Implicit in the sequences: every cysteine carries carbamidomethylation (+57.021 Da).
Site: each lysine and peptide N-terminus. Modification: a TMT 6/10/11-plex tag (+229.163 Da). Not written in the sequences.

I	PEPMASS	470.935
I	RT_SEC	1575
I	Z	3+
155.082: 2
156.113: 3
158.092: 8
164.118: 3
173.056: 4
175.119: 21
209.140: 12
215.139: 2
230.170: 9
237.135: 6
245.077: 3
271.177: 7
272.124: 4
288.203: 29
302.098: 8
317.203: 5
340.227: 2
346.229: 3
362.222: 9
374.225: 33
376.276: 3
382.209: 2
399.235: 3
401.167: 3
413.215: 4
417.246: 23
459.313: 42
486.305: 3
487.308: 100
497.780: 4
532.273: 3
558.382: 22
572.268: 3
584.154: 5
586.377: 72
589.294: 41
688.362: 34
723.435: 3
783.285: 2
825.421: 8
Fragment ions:
mz,ion
158.092,y1-NH3
173.056,internal-GD
175.119,y1
209.140,internal-VH-CO
230.170,intact tag
237.135,internal-VH
245.077,internal-DE
271.177,y2-NH3
272.124,internal-VGD
288.203,y2
302.098,internal-GDE
317.203,b1
346.229,a2
362.222,b5++
374.225,b2
399.235,y3-H2O
401.167,internal-VGDE
413.215,y7++
417.246,y3
459.313,a3
487.308,b3
497.780,b8++
532.273,y4
558.382,a4
572.268,y5-NH3
586.377,b4
589.294,y5
688.362,y6
723.435,b5
825.421,y7
Ranking:
  SGLVHVGDELR [very strong, 99%]
PTMs: only the fixed ones; Elemental formula: C58[13C]4H104N17[15N]O19; Monoisotopic mass: 1409.7830 Da; Explained intensity: 95%; Bonds covered: 10 of 10; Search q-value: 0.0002; Protein: MAGUK p55 subfamily member 3 (Mpp3, O88954); Location: 174-184; Measured neutral mass: 1409.783 Da

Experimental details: The sample was sourced from Rattus norvegicus. Conditions of this sample: material: whole brain. Digestion of the proteins employed trypsin. The spectra come from Orbitrap Fusion, and fragmentation was by HCD.